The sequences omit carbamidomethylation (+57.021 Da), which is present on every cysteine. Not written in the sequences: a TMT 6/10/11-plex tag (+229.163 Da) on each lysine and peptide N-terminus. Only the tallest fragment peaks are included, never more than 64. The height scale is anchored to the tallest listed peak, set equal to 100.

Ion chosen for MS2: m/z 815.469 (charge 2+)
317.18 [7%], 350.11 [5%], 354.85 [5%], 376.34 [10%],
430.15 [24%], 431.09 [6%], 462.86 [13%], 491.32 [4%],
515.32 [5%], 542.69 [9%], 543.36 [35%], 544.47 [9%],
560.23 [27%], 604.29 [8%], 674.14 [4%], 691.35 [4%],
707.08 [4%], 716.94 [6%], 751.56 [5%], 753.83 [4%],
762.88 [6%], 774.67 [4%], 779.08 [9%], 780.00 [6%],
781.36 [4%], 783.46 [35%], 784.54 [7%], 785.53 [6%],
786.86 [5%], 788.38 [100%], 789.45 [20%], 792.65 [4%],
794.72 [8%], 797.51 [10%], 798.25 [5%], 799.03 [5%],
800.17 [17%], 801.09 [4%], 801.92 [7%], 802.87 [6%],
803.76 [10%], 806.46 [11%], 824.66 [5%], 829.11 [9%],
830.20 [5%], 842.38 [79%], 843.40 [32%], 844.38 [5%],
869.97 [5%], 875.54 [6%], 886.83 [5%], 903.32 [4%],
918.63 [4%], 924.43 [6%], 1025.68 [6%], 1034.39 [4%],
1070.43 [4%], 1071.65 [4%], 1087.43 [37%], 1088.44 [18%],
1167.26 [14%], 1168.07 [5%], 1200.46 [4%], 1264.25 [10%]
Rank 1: SLLPSDPMPSK (0.99)
Mods: only the fixed ones | Formula: C67[13C]8H126N14[15N]2O21S | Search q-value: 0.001 | Source protein: Rab-like protein 6 (Rabl6, Q5U3K5) | Location: 467-477 | Organism: Mus musculus | Precursor neutral mass: 1628.923 Da
Fragment matches:
b(1) 317.18
y(1) 376.34
b(2) 430.15
b(2) M+1 431.09
a(3) 515.32
b(3) 543.36
b(3) M+1 544.47
y(3) 560.23
y(4) 691.35
y(5) 788.38
y(5) M+1 789.45
p-H2O(2+) 806.46
b(6) 842.38
b(6) M+1 843.40
y(6) 903.32
y(8) 1087.43
y(8) M+1 1088.44
y(9) 1200.46

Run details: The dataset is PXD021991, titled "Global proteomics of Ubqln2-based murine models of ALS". Organisms in this study: Homo sapiens and Mus musculus. Recorded for this sample: material: hippocampus; tmt channels: Ubqln2 knockout and wild type littermates mixed; method: TMT10-plex SPS-MS3, Orbitrap Fusion; fraction: 12. The protein sample was treated with trypsin for digestion. Precursor fragmentation: CID. Fragment masses are of low resolution, good to about 0.5 m/z.